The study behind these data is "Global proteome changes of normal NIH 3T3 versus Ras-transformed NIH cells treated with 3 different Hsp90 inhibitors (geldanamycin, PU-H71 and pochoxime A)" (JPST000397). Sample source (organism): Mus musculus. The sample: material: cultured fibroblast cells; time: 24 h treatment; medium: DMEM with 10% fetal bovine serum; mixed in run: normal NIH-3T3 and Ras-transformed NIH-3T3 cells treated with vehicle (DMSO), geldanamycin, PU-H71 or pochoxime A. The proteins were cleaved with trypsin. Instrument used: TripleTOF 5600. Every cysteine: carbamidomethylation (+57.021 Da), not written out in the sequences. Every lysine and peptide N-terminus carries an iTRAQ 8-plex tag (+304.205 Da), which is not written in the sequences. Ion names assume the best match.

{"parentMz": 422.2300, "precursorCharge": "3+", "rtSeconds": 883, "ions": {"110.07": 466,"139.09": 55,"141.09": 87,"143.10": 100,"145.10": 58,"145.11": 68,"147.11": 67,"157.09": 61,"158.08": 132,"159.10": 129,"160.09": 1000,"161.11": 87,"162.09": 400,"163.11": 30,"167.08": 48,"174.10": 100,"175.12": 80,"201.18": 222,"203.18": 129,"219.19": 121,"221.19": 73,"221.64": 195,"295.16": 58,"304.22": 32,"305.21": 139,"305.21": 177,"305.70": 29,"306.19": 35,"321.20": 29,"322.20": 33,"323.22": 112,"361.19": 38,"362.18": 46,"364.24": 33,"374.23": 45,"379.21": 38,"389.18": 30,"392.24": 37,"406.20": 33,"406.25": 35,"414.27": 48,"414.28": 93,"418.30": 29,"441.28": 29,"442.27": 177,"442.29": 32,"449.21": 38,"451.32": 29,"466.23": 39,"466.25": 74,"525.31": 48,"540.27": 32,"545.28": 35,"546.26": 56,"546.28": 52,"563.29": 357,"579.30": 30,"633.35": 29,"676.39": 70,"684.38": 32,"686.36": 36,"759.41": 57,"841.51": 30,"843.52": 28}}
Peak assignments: y1 (175.12), y3 (379.21), y4 (466.25), y5 (563.29), y6 (676.39), b1 (442.27), b1 2+ (221.64), b2 2+ (295.16), y3-NH3 (362.18), y4-NH3 (449.21), y5-H2O (545.28), y5-NH3 (546.26), y7-CH4SO (759.41), b2-CH4SO (525.31), b3-H2O (684.38), a1 (414.28), imm(H) (110.07), tag ion (305.21)
Best candidate: HM(ox)LPSGFR 99%
Elemental formula: C49[13C]7H89N16[15N]O14S; Theoretical neutral mass: 1263.6701 Da; Error: -1.5 ppm; Bonds covered: 6 of 7; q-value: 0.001; Observed mass: 1263.668 Da; Residues whose order the peaks leave open: G6-F7